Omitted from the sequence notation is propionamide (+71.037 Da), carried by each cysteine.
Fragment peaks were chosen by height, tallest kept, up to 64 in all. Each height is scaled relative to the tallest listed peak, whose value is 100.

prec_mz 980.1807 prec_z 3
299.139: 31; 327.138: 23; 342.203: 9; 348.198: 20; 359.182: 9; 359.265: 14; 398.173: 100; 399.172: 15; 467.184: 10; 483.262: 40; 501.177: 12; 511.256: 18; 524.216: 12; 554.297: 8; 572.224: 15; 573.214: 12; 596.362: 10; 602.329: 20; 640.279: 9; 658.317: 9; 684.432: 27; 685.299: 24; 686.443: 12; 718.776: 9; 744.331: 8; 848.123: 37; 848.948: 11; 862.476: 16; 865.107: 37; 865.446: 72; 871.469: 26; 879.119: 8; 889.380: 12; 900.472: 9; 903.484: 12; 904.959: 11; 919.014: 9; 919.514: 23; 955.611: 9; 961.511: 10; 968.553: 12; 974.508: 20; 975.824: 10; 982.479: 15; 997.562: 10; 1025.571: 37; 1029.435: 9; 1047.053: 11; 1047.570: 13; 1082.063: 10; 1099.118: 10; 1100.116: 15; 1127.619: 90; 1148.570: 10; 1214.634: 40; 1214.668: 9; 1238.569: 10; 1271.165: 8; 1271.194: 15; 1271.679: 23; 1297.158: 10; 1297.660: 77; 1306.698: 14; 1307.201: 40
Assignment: YYALCGFGGVLSCGLTHTAVVPLDLVK (confidence 0.90)
Modified residues: only the fixed ones | Molecular formula: C135H212N32O37S2 | Mass error: +2.4 ppm | Intensity explained: 49%
Fragment matches: a2 at 299.139, b2 at 327.138, LDL internal at 342.203, y3 at 359.265, b3 at 398.173, a4 at 483.262, b4 at 511.256, y11^2 at 596.362, y6 at 684.432, b5 at 685.299, y16^2 at 862.476, y25^3 at 871.469, b7 at 889.380, y17^2 at 919.014, y18^2 at 968.553, p-NH3^3 at 974.508, y20^2 at 1025.571, y21^2 at 1099.118, y22^2 at 1127.619, y23^2 at 1214.634, y24^2 at 1271.194, y25^2 at 1306.698, y25^2 M+1 at 1307.201

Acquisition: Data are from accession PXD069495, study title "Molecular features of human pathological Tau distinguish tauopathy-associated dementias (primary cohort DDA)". Organism(s): Homo sapiens. Experimental condition: material: cerebral cortex; clinical group: Alzheimer disease; extract: sarkosyl-insoluble fraction. Protein cleavage by trypsin. Mass spectrometer: timsTOF Pro.